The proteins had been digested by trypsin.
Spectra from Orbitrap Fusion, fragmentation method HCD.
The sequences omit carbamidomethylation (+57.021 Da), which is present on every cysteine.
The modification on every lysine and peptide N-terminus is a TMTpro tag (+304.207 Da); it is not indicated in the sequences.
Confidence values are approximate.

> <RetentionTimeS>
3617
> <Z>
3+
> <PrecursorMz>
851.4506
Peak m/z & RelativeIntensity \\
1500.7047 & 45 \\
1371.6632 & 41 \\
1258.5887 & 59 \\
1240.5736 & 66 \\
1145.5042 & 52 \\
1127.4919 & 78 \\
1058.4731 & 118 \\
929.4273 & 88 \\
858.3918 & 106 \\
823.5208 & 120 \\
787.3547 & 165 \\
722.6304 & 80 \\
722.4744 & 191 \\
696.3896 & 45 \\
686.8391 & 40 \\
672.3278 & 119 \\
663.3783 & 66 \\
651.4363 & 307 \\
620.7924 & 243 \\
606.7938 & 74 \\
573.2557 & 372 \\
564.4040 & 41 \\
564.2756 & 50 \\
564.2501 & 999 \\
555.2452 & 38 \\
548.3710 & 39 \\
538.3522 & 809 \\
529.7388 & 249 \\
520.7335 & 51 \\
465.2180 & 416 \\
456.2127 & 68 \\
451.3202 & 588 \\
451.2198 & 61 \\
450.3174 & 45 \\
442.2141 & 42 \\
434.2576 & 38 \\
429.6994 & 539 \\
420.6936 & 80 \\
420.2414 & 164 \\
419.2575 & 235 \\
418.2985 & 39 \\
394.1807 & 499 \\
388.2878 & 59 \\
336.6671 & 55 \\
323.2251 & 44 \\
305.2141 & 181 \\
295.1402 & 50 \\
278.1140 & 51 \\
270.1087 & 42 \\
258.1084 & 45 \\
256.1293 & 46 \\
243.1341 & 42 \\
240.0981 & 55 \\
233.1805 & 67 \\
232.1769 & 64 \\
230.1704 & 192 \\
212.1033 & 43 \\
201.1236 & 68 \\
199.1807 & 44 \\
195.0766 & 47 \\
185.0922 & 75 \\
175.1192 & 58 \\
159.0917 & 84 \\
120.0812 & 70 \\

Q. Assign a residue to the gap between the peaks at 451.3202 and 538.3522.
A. The separation is 87.0320, consistent with serine (S) at residue mass 87.0320.

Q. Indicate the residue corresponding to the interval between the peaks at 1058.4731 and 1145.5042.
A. The distance between the peaks is 87.0311, which fits the residue mass of serine (S), 87.0320.

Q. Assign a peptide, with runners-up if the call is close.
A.
- DHDDAAESLIEQTTALSK: confident, 99%

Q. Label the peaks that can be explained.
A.
| m/z | ion |
|---|---|
| 451.3202 | y1 |
| 538.3522 | y2 |
| 651.4363 | y3 |
| 722.4744 | y4 |
| 823.5208 | y5 |
| 420.2414 | b1 |
| 672.3278 | b3 |
| 336.6671 | b3(2+) |
| 787.3547 | b4 |
| 394.1807 | b4(2+) |
| 858.3918 | b5 |
| 429.6994 | b5(2+) |
| 929.4273 | b6 |
| 465.2180 | b6(2+) |
| 1058.4731 | b7 |
| 529.7388 | b7(2+) |
| 1145.5042 | b8 |
| 573.2557 | b8(2+) |
| 1258.5887 | b9 |
| 1371.6632 | b10 |
| 1500.7047 | b11 |
| 420.6936 | b5-H2O(2+) |
| 456.2127 | b6-H2O(2+) |
| 520.7335 | b7-H2O(2+) |
| 1127.4919 | b8-H2O |
| 564.2501 | b8-H2O(2+) |
| 1240.5736 | b9-H2O |
| 620.7924 | b9-H2O(2+) |
| 201.1236 | int(SL) |
| 240.0981 | int(EQ-H2O) |
| 243.1341 | int(IE) |
| 258.1084 | int(EQ) |
| 305.2141 | intact tag |

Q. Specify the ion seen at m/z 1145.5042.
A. At m/z 1145.5042: b8, corresponding to the first 8 residues (DHDDAAES), charge 1+.